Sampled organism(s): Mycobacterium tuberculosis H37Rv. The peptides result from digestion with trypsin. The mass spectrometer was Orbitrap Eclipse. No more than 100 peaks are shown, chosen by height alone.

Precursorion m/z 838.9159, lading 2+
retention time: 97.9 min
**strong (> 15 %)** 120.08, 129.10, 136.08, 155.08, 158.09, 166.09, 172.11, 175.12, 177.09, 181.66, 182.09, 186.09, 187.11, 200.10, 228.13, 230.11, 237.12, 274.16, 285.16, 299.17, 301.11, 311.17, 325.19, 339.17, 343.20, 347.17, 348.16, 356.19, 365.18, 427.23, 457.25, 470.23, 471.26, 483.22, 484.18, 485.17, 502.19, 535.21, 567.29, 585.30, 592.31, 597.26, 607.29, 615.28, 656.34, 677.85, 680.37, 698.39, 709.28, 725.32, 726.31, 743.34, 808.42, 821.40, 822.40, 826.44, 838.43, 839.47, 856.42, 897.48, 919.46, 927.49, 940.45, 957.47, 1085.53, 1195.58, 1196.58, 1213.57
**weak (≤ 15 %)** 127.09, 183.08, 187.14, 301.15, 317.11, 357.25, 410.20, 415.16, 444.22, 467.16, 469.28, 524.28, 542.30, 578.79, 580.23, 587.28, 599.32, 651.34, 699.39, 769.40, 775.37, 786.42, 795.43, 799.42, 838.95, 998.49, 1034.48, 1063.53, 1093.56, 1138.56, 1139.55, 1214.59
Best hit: NADNSIGALTQAGVQAF, 99%
Modifications: none; Backbone bonds with an ion: 13 of 16; Organism: Mycobacterium tuberculosis; Specificity: one end was not made by the enzyme; Residues whose order the peaks leave open: N1-A2, G7-A8, A12-G13
Peaks accounted for: 166.09 y1, 237.12 y2, 365.18 y3, 592.31 y6, 821.40 y8, 186.09 b2, 301.11 b3, 415.16 b4, 502.19 b5, 615.28 b6, 743.34 b8, 856.42 b9, 957.47 b10, 1085.53 b11, 1213.57 b13, 347.17 y3-H2O, 348.16 y3-NH3, 484.18 b5-H2O, 485.17 b5-NH3, 597.26 b6-H2O, 725.32 b8-H2O, 726.31 b8-NH3, 940.45 b10-NH3, 1138.56 b12-H2O, 1139.55 b12-NH3, 1195.58 b13-H2O, 158.09 a2, 587.28 a6, 228.13 internal AGV, 285.16 internal GVQ, 299.17 internal VQA, 301.15 internal TQA, 317.11 internal DNS, 325.19 internal LTQ-H2O, 343.20 internal LTQ, 356.19 internal QAGV, 120.08 imm F, 1196.58 b13-H2O isotope